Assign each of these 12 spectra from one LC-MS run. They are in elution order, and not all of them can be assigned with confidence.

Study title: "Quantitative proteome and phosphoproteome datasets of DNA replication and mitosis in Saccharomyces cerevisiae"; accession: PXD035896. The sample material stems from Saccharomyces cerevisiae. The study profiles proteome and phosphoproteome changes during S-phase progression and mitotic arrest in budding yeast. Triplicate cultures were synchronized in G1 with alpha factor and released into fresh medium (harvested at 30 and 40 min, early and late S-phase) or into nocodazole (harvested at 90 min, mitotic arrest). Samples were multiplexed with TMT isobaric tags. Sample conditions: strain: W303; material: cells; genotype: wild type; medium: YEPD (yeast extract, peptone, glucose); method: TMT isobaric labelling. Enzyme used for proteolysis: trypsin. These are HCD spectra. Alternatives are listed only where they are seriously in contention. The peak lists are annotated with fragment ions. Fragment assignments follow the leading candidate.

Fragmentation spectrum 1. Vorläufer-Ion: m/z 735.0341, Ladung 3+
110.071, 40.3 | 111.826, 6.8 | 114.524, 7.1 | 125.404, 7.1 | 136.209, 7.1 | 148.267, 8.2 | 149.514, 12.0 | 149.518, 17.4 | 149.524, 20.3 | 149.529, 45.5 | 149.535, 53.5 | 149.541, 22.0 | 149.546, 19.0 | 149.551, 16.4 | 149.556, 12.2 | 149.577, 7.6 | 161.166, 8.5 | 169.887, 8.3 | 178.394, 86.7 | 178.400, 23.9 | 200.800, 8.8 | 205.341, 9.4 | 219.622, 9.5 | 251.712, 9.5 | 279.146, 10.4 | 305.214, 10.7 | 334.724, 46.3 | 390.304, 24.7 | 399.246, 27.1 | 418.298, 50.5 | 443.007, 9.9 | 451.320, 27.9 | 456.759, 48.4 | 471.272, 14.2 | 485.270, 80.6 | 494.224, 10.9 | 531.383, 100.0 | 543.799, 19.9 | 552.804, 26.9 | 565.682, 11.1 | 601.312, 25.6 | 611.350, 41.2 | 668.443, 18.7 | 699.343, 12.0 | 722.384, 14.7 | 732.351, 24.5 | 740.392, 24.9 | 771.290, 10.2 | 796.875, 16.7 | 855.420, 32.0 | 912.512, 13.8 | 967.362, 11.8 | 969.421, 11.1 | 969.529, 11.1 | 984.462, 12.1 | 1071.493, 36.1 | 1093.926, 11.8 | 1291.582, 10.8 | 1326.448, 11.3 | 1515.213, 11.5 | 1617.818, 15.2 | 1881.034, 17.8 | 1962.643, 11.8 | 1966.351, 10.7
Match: none found

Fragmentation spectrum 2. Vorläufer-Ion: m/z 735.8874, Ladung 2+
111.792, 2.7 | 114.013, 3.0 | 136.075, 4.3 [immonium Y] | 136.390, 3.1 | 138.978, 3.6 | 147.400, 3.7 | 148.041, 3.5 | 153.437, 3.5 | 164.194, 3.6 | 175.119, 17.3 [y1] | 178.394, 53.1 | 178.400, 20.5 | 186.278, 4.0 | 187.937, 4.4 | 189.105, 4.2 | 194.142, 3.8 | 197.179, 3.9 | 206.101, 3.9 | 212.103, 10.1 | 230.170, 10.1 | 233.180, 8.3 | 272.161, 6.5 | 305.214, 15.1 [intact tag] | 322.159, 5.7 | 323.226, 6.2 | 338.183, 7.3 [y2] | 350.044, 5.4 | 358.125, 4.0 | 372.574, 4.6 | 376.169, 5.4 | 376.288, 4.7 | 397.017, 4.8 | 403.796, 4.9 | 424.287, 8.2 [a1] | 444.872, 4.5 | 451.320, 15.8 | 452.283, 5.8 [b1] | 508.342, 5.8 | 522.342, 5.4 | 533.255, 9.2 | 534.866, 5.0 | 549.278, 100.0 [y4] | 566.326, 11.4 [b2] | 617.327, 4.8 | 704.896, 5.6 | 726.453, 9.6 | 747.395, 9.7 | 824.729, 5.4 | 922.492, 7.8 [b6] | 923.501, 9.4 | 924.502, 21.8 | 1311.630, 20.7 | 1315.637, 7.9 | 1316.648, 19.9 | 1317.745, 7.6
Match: (tmtpro)-FNIGADPNYR
Confidence in the match: 60%
Next best: another sequence or form, probability 40%

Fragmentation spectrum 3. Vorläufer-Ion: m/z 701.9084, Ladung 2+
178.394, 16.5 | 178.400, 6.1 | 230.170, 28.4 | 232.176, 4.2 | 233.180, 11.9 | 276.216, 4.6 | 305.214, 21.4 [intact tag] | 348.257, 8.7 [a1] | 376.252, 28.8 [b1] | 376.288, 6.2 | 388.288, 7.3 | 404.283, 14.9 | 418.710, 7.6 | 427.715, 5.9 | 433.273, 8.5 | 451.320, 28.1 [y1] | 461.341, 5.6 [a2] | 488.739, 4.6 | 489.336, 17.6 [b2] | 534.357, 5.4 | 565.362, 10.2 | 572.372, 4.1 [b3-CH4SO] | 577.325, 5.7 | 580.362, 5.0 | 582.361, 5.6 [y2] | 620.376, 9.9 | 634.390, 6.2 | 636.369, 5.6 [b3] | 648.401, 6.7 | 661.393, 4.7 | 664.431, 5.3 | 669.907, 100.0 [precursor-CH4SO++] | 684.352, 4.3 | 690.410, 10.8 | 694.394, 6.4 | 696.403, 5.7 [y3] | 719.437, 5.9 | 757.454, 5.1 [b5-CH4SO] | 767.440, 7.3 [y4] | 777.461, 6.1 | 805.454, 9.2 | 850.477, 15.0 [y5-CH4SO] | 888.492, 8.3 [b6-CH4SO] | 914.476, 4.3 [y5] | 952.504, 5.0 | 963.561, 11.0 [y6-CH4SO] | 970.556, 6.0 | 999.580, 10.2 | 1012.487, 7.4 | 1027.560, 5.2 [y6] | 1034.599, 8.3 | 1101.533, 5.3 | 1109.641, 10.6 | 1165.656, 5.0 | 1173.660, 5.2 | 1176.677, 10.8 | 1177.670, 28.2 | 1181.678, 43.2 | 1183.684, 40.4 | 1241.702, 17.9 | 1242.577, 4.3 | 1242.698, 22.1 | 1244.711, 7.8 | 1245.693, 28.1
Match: (tmtpro)-ALM(ox)ANMK(tmtpro)
Confidence in the match: 99%
Next best: none in contention
Calculated mass: 1401.7969 Da | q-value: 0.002

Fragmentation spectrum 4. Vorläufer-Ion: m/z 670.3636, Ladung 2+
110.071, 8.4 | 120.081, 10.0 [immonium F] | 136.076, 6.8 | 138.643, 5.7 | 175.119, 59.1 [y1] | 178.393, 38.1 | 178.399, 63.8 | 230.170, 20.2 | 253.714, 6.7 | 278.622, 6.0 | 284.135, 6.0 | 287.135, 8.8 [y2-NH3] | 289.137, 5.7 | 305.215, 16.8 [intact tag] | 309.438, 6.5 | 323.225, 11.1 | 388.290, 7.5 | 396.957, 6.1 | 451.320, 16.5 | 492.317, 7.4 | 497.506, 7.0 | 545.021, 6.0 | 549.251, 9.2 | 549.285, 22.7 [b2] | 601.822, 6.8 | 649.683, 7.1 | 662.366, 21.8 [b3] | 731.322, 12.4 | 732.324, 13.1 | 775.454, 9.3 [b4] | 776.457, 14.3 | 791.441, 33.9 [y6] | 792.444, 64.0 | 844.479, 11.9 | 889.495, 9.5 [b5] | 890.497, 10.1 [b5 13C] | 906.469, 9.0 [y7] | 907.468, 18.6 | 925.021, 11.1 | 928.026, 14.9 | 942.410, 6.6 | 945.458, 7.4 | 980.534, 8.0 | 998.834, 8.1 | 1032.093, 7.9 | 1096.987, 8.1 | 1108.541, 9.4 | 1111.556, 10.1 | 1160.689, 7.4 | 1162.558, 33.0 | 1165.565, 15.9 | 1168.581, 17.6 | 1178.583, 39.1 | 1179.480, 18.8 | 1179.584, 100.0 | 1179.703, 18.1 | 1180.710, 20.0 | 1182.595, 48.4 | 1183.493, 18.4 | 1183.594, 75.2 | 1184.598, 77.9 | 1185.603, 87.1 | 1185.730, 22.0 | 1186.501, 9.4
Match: (tmtpro)-EDLLNFER
Confidence in the match: 85%
Next best: another sequence or form, probability 15%
Calculated mass: 1338.7104 Da | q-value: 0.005

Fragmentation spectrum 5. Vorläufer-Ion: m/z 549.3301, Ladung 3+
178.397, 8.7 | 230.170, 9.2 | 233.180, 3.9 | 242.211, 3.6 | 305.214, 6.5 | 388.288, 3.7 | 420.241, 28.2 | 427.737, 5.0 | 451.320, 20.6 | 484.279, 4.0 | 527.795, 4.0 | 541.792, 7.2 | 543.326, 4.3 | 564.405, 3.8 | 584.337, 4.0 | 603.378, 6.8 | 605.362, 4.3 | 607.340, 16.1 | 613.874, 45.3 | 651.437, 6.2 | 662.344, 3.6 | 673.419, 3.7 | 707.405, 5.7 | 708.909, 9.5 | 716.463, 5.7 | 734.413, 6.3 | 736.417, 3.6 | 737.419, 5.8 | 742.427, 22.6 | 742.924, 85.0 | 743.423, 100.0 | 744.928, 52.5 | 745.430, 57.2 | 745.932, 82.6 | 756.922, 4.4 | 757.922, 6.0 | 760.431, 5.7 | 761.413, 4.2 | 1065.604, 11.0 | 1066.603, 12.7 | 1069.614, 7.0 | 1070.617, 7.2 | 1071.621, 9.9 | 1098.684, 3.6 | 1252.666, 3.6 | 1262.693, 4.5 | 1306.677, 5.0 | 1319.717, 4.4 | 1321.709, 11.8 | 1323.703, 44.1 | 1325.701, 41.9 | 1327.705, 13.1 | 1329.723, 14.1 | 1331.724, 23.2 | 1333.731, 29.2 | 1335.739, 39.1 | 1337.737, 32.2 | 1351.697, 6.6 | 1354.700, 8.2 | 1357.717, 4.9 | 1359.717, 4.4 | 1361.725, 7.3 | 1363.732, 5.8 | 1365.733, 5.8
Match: unknown

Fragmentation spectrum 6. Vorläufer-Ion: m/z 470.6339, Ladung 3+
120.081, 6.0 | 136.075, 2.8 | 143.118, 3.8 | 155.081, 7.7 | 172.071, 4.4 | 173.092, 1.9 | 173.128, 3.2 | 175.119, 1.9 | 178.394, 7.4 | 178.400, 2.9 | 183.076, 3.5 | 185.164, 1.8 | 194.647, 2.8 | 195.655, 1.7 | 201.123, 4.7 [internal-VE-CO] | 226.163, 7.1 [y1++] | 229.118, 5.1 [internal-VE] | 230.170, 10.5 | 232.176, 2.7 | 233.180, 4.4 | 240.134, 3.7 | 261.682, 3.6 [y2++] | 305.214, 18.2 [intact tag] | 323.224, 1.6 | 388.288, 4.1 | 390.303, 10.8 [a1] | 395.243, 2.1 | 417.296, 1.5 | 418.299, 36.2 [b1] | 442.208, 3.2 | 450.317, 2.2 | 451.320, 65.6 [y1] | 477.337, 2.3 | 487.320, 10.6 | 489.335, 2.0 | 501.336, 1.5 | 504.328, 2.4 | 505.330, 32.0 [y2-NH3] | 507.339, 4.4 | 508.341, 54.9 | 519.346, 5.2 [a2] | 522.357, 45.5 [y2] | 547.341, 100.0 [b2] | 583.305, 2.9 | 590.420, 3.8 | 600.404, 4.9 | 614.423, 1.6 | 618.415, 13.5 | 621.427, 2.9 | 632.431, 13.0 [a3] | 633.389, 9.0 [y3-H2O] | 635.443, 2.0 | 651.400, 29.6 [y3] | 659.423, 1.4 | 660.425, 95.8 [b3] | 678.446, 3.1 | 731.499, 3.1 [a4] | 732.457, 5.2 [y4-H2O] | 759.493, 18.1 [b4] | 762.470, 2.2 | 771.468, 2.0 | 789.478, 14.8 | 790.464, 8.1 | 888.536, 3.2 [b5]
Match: (tmtpro)-IELVEAK(tmtpro)
Confidence in the match: 80%
Next best: another sequence or form, probability 20%

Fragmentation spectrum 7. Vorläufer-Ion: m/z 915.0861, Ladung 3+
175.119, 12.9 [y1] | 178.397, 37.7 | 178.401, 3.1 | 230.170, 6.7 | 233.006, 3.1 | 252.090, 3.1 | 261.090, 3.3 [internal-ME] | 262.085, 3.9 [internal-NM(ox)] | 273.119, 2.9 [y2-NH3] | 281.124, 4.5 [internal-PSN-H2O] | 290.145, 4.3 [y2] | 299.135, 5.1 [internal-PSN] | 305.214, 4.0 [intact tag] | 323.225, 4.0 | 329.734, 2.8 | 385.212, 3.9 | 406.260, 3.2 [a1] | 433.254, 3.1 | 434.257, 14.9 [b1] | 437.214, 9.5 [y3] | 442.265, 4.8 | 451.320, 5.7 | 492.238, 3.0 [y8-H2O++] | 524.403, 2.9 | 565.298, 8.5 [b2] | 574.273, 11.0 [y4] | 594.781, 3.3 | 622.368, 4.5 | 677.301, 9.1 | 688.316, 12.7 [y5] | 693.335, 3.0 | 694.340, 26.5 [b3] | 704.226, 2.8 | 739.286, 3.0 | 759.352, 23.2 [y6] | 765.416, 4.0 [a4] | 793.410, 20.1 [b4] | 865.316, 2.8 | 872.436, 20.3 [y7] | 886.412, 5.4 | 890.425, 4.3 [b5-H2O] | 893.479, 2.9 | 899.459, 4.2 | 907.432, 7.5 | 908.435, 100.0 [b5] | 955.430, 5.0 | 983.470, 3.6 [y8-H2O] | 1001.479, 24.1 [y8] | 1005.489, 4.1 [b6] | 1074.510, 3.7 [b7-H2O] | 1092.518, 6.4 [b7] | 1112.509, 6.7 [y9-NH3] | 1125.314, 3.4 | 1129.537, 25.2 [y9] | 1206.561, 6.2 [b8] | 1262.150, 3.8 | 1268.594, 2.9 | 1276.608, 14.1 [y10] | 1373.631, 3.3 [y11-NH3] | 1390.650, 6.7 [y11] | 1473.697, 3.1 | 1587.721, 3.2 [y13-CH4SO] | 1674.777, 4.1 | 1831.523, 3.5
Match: (tmtpro)-EMEVDPSNM(ox)NFQELANHFDR
Confidence in the match: 99%
Next best: none in contention
Calculated mass: 2742.2339 Da | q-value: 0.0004

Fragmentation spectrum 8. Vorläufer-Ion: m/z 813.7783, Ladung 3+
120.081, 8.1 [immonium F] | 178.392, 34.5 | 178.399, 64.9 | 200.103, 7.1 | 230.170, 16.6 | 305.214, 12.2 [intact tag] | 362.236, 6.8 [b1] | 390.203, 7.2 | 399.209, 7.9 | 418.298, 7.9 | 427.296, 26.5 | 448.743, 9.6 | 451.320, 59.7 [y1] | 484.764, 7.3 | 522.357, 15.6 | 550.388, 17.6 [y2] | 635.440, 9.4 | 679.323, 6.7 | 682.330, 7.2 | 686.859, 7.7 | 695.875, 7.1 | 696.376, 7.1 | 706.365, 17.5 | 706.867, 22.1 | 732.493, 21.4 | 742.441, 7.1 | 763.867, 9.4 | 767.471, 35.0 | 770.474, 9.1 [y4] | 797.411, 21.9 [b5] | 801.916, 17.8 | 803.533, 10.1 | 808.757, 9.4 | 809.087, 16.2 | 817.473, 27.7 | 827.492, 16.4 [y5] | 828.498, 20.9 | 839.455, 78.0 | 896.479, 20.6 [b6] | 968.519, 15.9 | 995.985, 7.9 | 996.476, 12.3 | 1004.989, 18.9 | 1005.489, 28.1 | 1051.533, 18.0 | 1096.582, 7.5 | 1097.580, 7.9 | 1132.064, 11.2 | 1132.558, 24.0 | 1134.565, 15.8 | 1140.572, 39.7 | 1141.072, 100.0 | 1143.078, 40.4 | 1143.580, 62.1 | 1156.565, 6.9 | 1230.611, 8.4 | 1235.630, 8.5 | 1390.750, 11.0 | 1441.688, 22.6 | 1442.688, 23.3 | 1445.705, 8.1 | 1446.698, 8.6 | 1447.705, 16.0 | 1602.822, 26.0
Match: (tmtpro)-GYGSQVAQQFEIGGYVK(tmtpro)
Confidence in the match: 90%
Next best: none in contention
Calculated mass: 2438.3091 Da | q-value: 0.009

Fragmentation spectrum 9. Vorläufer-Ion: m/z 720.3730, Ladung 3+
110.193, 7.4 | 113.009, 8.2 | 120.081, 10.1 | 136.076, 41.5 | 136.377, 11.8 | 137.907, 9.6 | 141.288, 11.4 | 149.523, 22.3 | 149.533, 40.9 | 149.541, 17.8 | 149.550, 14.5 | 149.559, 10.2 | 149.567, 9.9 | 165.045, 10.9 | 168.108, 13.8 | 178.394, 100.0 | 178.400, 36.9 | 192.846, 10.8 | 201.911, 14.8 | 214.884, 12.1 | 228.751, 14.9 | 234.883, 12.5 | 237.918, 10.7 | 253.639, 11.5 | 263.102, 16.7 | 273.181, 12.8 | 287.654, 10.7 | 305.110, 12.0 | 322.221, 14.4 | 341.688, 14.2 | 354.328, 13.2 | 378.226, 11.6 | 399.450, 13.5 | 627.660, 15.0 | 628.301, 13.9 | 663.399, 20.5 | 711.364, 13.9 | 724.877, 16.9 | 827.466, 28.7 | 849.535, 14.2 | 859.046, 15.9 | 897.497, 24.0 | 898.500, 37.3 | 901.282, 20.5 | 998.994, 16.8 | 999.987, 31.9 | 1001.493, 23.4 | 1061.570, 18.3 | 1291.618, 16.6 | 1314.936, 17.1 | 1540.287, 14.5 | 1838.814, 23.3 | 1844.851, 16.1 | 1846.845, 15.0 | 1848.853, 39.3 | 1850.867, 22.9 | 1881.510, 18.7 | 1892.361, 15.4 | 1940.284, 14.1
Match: unidentified

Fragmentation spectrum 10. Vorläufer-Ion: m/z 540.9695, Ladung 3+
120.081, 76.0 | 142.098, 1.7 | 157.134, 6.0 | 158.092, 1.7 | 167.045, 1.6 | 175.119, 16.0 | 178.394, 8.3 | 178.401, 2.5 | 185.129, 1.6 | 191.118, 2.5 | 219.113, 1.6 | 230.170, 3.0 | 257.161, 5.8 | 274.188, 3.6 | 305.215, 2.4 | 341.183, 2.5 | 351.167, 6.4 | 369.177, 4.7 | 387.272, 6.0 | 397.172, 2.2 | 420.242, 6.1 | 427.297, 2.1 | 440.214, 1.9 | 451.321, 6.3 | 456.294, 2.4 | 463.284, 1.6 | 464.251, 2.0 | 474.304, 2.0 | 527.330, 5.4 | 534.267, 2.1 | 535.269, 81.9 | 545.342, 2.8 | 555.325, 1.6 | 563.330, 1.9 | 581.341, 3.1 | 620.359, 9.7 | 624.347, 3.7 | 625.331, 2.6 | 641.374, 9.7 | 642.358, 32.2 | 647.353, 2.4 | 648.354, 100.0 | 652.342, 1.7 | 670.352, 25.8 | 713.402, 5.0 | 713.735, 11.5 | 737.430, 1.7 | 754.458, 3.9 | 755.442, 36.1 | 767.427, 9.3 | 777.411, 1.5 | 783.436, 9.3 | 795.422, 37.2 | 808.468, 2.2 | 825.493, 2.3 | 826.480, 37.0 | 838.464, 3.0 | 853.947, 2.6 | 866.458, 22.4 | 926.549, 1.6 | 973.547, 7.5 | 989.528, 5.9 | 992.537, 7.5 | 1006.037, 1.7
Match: no confident match

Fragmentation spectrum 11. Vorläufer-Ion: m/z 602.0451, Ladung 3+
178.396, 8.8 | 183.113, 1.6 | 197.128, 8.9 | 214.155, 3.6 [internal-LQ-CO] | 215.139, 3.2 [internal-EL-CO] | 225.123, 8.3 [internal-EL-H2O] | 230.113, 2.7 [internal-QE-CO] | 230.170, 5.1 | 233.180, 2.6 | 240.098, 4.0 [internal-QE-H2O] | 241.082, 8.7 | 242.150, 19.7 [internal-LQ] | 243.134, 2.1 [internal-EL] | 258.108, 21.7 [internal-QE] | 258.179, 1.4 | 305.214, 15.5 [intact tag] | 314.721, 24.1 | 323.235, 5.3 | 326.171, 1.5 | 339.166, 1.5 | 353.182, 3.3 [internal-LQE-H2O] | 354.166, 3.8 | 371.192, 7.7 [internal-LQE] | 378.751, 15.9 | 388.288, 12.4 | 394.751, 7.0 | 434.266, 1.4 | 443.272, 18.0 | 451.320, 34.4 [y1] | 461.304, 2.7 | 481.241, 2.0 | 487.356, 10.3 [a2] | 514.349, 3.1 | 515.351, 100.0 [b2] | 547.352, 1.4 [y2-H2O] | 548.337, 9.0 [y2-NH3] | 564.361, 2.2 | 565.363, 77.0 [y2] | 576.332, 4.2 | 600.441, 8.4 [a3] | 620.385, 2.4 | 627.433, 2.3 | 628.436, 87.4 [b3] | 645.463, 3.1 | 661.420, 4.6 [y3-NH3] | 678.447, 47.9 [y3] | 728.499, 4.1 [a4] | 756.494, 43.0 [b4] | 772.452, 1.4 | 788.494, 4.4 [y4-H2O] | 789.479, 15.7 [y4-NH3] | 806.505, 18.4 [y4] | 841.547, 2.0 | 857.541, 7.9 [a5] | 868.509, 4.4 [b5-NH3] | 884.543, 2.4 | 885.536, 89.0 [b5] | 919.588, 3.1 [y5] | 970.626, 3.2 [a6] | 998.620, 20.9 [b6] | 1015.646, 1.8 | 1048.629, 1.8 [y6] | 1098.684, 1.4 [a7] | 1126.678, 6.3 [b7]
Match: (tmtpro)-PLLQELQLNK(tmtpro)
Confidence in the match: 90%
Next best: none in contention
Calculated mass: 1803.1115 Da

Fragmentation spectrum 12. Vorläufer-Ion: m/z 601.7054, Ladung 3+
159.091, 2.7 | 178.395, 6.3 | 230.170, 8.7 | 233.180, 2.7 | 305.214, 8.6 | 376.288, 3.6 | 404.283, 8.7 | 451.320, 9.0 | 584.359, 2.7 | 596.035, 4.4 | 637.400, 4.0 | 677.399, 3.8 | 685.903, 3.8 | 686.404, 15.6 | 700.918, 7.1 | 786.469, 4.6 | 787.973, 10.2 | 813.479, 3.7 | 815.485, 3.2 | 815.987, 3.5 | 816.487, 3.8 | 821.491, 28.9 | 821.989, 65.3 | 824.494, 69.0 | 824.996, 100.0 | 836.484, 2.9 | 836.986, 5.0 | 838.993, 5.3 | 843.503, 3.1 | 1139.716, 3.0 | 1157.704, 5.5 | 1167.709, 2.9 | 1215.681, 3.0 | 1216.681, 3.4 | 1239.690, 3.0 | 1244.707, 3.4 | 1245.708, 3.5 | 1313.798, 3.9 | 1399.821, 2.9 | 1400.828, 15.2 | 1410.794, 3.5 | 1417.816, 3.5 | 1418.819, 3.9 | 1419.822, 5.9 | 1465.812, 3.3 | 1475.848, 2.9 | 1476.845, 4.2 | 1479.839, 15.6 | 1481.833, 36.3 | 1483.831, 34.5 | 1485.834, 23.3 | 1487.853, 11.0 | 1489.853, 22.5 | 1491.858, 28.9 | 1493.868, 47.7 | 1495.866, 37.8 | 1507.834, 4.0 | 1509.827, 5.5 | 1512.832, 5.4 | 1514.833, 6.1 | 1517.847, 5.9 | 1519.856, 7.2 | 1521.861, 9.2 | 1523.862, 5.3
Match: no reliable match